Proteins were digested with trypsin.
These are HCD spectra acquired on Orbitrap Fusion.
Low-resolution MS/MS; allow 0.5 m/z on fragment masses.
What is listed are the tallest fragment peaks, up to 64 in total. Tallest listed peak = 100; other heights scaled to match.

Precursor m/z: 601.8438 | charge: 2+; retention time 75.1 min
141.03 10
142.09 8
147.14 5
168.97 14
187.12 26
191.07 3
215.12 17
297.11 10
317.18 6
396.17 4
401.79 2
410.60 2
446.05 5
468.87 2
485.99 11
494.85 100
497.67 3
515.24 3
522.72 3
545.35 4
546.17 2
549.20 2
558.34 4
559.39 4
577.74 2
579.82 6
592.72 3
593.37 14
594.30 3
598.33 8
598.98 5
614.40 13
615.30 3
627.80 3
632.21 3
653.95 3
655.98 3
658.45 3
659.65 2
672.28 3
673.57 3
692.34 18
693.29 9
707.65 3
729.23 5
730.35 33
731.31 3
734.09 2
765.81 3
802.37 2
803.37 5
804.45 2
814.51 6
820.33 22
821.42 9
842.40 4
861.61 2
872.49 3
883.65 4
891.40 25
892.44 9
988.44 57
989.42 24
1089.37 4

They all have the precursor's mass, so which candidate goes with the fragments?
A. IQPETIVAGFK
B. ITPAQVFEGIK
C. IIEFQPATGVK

It's B: ITPAQVFEGIK. Ion types: b and y; matched: 3 for A, 14 for B and 3 for C.

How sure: 99%
Labelled peaks: {"494.85": "y9^2", "988.44": "y9", "187.12": "a2", "891.40": "y8", "989.42": "y9+i", "820.33": "y7", "692.34": "y6", "215.12": "b2", "485.99": "y9-H2O^2", "297.11": "y5^2", "821.42": "y7+i", "693.29": "y6+i", "892.44": "y8+i", "317.18": "y3", "803.37": "y7-NH3", "147.14": "y1", "545.35": "y10^2", "802.37": "y7-H2O", "804.45": "y7-NH3+i"}